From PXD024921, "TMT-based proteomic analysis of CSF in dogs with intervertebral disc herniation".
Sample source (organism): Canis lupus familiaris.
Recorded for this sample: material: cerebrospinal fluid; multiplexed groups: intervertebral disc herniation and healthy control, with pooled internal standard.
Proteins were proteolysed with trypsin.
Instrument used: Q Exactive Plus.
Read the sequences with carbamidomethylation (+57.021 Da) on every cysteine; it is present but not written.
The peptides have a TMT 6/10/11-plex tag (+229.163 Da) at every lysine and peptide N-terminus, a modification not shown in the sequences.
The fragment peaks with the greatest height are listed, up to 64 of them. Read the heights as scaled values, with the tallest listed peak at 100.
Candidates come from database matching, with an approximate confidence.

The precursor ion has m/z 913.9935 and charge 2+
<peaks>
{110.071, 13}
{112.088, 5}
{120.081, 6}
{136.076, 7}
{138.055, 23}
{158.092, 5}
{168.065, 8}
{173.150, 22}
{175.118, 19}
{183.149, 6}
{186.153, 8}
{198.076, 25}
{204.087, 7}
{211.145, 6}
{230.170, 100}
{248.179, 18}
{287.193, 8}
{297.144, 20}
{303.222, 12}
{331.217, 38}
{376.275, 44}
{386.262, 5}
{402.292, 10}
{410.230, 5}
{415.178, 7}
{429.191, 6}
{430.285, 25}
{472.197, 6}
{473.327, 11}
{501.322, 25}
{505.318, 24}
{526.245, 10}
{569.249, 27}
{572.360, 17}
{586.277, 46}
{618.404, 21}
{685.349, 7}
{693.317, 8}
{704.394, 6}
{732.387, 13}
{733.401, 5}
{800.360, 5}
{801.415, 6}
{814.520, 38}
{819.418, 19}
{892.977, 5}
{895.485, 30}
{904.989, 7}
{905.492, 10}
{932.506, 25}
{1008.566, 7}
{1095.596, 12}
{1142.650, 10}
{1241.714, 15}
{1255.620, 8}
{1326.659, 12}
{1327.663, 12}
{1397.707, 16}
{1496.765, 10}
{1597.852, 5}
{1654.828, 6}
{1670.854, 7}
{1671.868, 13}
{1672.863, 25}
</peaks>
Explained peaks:
* 175.118 = y(1)+
* 586.277 = y(5)+
* 685.349 = y(6)+
* 895.485 = y(8)+
* 1008.566 = y(9)+
* 1095.596 = y(10)+
* 1255.620 = y(11)+
* 1326.659 = y(12)+
* 1397.707 = y(13)+
* 1496.765 = y(14)+
* 331.217 = b(1)+
* 430.285 = b(2)+
* 501.322 = b(3)+
* 572.360 = b(4)+
* 732.387 = b(5)+
* 819.418 = b(6)+
* 932.506 = b(7)+
* 1142.650 = b(9)+
* 1241.714 = b(10)+
* 158.092 = y(1)-NH3+
* 415.178 = y(3)-NH3+
* 472.197 = y(4)-NH3+
* 569.249 = y(5)-NH3+
* 801.415 = b(6)-H2O+
* 303.222 = a(1)+
* 402.292 = a(2)+
* 473.327 = a(3)+
* 704.394 = a(5)+
* 904.989 = parent-H2O++
* 905.492 = parent-NH3++
* 183.149 = int. LP-CO
* 211.145 = int. LP
* 112.088 = imm. R-NH3
* 230.170 = tag ion
* 1327.663 = y(12)+ 13C
Sequences that fit:
1. TVAACSLPIVPGPCR 0.99
Elemental formula: C76[13C]4H136N21[15N]O22S2
Calculated mass: 1825.9746 Da
Mass error: -1.2 ppm
Backbone bonds with an ion: 10 of 14
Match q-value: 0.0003
From protein: Protein AMBP (AMBP, A0A8I3RV60)
Organism: Canis lupus
Measured neutral mass: 1825.972 Da